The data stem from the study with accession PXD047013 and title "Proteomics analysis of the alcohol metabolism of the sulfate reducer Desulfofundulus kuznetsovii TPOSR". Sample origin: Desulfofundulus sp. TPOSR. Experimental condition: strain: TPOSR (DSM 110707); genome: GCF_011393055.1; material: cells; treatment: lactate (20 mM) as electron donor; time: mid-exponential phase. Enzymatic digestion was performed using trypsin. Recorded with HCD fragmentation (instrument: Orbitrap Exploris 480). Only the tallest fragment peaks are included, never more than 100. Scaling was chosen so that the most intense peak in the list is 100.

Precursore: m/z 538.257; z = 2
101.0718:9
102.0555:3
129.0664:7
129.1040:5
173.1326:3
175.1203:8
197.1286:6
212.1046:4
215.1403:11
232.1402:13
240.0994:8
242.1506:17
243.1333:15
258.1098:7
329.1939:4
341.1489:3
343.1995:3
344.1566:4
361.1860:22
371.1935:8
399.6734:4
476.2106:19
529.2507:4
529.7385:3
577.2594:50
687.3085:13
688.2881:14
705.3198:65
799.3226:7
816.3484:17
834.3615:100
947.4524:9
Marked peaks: a2 (101.0718); imm. E (102.0555); b2 (129.0664); y1 (175.1203); internal IE-CO (215.1403); y2 (232.1402); internal EQ-H2O (240.0994); b3 (242.1506); internal IE (243.1333); internal EQ (258.1098); a4 (343.1995); y3-NH3 (344.1566); y3 (361.1860); b4 (371.1935); y4 (476.2106); precursor-H2O^2 (529.2507); precursor-NH3^2 (529.7385); y5 (577.2594); y6-H2O (687.3085); y6-NH3 (688.2881); y6 (705.3198); y7-H2O (816.3484); y7 (834.3615); y8 (947.4524)
Matches:
* GAIEQTDEGR (prob. 0.99)
PTMs: none
Monoisotopic mass: 1074.4942 Da
Share of listed intensity explained: 92%
Bond coverage: 8 of 9
Source protein: 3'-5' exoribonuclease (SAMN02745219_00392, A0A1M6BCS3)
Residues whose order the peaks leave open: G1-A2